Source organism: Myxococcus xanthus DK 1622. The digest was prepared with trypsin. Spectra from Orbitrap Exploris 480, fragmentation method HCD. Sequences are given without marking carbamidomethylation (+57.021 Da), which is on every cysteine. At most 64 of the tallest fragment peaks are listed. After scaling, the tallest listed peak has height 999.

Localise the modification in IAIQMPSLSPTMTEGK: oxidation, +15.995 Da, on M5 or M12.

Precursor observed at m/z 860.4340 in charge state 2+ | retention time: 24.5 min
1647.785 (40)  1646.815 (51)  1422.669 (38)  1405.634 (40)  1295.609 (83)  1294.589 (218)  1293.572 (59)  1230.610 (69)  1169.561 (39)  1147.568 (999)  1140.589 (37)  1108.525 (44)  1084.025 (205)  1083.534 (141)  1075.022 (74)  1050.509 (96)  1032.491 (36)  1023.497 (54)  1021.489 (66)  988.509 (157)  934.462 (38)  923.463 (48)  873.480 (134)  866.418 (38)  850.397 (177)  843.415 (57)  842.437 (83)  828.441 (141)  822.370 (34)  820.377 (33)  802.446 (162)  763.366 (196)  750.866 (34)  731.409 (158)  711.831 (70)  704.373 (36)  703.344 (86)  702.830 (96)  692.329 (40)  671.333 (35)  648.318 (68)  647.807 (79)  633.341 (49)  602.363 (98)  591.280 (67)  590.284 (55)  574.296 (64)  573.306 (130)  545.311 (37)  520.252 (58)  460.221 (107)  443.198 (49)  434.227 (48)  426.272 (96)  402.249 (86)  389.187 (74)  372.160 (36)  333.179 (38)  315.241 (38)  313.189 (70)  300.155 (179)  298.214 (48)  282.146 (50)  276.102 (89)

A fit to y7 at 763.366, y8 at 850.397 and y11 at 1147.568 is obtained with M5 and not with M12. Site = M5; peptide = IAIQM[Oxidation]PSLSPTMTEGK.

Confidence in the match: 0.99
Peak annotations: internal QM[Oxidation] (276.10) | b3 (298.21) | internal AIQ (313.19) | y3 (333.18) | internal IQM[Oxidation] (389.19) | b4 (426.27) | y4 (434.23) | internal AIQM[Oxidation] (460.22) | a5 (545.31) | b5 (573.31) | y11²⁺ (574.30) | y12²⁺ (647.81) | y13-H2O²⁺ (702.83) | y13²⁺ (711.83) | y7 (763.37) | p-CH4SO²⁺ (828.44) | y8 (850.40) | y10-H2O (1032.49) | y10 (1050.51) | y11 (1147.57) | y12-CH4SO (1230.61) | y12 (1294.59) | y13-NH3 (1405.63) | y13 (1422.67)